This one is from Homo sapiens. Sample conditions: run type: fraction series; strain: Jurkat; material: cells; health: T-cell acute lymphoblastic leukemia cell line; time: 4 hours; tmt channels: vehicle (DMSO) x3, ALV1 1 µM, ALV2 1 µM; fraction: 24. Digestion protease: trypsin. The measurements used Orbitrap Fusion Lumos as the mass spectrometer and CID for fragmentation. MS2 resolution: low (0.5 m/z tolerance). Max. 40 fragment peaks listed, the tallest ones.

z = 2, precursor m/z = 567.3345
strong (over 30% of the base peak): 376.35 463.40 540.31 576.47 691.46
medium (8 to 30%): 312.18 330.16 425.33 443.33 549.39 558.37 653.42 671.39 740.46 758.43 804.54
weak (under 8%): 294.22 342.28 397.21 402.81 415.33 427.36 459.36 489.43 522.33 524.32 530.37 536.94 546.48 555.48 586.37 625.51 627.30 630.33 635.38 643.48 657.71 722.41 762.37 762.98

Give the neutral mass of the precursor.
1132.654 Da, the result of (m/z minus 1.00728) times 2.

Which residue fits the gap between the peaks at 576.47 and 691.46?
For a gap of 114.99, the match is aspartate (D), with residue mass 115.03.

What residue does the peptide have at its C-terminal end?
The residue is lysine (K).

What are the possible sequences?
ESILDLSK[TMT6plex]
Confidence: very high

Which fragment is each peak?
[(376.35, "y1"), (463.40, "y2"), (576.47, "y3"), (691.46, "y4"), (804.54, "y5"), (402.81, "y5(2+)"), (459.36, "y6(2+)"), (330.16, "b3"), (443.33, "b4"), (671.39, "b6"), (758.43, "b7"), (312.18, "b3-18"), (425.33, "b4-18"), (540.31, "b5-18"), (653.42, "b6-18"), (740.46, "b7-18"), (415.33, "a4"), (530.37, "a5")]

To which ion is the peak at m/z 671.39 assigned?
The signal at m/z 671.39 corresponds to b6, namely the first 6 residues (ESILDL), charge 1+.

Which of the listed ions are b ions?
b3, b4, b6 and b7.

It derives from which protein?
U6 snRNA-associated Sm-like protein LSm7 (LSM7, Q9UK45), residues 10 to 17.

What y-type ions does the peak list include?
y1, y2, y3, y4, y5 and y6.